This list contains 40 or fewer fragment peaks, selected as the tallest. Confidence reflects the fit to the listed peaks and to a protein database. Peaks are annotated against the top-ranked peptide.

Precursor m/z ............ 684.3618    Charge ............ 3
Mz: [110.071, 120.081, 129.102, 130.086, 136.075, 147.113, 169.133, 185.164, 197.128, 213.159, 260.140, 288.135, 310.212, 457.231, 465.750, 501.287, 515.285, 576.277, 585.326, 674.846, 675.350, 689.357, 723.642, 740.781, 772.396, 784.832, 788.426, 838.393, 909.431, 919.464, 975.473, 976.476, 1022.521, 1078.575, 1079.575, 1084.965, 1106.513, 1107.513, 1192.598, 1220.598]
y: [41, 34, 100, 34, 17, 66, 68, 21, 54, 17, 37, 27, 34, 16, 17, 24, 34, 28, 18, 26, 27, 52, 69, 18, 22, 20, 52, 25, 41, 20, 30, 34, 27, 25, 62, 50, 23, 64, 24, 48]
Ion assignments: 147.11 is y1 | 838.39 is y8 | 909.43 is y9 | 1022.52 is y10 | 457.23 is b3 | 585.33 is b4 | 465.75 is b7++ | 515.29 is b8++ | 129.10 is y1-H2O | 130.09 is y1-NH3 | 110.07 is imm. H | 120.08 is imm. F | 136.08 is imm. Y
Putative peptide: RYHKPTFVIAFDESGVGK
Confidence: highly likely
PTMs: none; Theoretical neutral mass: 2050.0636 Da; Precursor error: -0.0 ppm; Share of listed intensity explained: 32%; Backbone bonds with an ion: 7 of 17; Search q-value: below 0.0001; Protein: Single-stranded-DNA-specific exonuclease RecJ (Amuc_0051, B2ULA8); Position in protein: 386-403; Order not fixed by the main ion series: R1-H3, P5-F7, F11-G17

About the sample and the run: Sample origin: Akkermansia muciniphila ATCC BAA-835. Experimental condition: strain: MucT (ATCC BAA-835); material: cells; medium: basal medium; treatment: vehicle control; time: 21 h. enzyme=trypsin. Tandem mass spectra were obtained on Orbitrap Exploris 480 by means of HCD fragmentation.